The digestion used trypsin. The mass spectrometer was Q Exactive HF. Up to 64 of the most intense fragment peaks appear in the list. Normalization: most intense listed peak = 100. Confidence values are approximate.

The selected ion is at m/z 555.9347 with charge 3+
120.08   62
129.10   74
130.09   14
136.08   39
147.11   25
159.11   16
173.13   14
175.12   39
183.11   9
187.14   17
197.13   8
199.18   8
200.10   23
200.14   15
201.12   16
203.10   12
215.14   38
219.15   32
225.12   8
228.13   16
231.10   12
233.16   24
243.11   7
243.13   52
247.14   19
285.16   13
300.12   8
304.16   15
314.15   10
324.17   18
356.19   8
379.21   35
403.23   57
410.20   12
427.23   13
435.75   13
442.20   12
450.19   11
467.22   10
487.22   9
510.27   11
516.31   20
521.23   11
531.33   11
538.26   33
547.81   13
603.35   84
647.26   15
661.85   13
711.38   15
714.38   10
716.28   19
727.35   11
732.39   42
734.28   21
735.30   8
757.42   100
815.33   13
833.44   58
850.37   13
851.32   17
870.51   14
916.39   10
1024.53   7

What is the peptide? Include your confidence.
SVHYC(cam)SVTESIVER
Chance of being right: 99%

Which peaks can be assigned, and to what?
603.35 y5
833.44 y7
403.23 y3
732.39 y6
136.08 Imm-Y
175.12 y1
516.31 y4
716.28 b6-H2O
324.17 b3
159.11 a2
304.16 y2
647.26 b5
510.27 y9²⁺
714.38 y6-H2O
916.39 b8-H2O

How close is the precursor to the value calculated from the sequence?
Theoretical m/z 555.9349; mass error -0.3 ppm.

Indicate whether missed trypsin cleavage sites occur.
Zero.